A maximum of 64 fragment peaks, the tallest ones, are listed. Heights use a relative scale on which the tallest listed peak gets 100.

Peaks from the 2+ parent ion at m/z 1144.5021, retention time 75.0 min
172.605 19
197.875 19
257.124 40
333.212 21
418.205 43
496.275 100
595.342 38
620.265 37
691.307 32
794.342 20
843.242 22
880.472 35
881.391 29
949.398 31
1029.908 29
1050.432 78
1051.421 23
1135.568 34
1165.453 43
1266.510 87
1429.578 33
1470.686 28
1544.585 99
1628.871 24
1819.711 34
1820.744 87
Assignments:
- 418.205: y3+
- 620.265: y5+
- 691.307: y6+
- 949.398: y8+
- 1050.432: y9+
- 1165.453: y10+
- 1266.510: y11+
- 1429.578: y12+
- 1544.585: y13+
- 1819.711: y15+
- 1029.908: y17-NH3++
- 257.124: QQ internal
Leading candidate: IVQQFQDYTDTEEASDENR - 99%
Modifications: none
Chemical formula: C95H142N26O40
Theoretical neutral mass: 2286.9877 Da
Cleavages seen: 10 of 18
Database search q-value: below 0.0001
From protein: Dynein light intermediate chain (NEMVEDRAFT_v1g40628, A7RRH9)
Position in protein: 142-160
Species: Nematostella vectensis
Precursor neutral mass: 2286.990 Da
Stretches of unproven order: I1-Q4, F5-Q6, S15-D16, E17-R19

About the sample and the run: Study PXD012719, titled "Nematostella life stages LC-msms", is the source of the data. Taxonomy: Nematostella vectensis. Proteolysis: trypsin. The spectra come from Q Exactive, and fragmentation was by HCD.